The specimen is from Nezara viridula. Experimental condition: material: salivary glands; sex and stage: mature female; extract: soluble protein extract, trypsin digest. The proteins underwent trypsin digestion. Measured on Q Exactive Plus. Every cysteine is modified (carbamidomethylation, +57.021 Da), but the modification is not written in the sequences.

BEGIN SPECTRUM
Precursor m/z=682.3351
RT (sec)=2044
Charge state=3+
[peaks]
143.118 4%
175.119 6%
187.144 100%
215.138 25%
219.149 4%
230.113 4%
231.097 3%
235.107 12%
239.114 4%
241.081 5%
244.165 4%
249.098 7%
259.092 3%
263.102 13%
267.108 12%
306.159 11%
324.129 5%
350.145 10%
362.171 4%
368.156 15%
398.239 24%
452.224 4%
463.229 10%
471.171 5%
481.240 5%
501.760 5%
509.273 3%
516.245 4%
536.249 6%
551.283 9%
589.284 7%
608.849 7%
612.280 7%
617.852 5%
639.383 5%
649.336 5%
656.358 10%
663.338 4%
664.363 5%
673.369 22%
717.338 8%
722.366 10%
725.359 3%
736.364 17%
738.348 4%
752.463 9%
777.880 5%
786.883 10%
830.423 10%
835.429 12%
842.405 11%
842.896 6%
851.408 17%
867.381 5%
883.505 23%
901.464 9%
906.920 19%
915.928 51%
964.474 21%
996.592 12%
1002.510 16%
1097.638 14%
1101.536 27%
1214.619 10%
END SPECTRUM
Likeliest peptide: TLEEETQLHEVSLTEMR
Assignment confidence: 0.99
Elemental formula: C85H141N23O33S | Calculated monoisotopic mass: 2043.9783 Da | Explained intensity: 55% | Cleavages seen: 13 of 16 | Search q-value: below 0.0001 | Protein: Myosin motor domain-containing protein (NEZAVI_LOCUS5742, A0A9P0EHI9) | Residues: 977-993 | Organism: Nezara viridula
Assigned peaks: 175.119 [y1], 306.159 [y2], 536.249 [y4], 649.336 [y5], 736.364 [y6], 835.429 [y7], 964.474 [y8], 1101.536 [y9], 1214.619 [y10], 722.366 [y12^2], 786.883 [y13^2], 851.408 [y14^2], 915.928 [y15^2], 215.138 [b2], 777.880 [y13-H2O^2], 842.405 [y14-H2O^2], 842.896 [y14-NH3^2], 906.920 [y15-H2O^2], 187.144 [a2], 230.113 [int TQ], 231.097 [int ET], 239.114 [int HE-CO], 241.081 [int EE-H2O], 249.098 [int HE-H2O], 259.092 [int EE], 267.108 [int HE]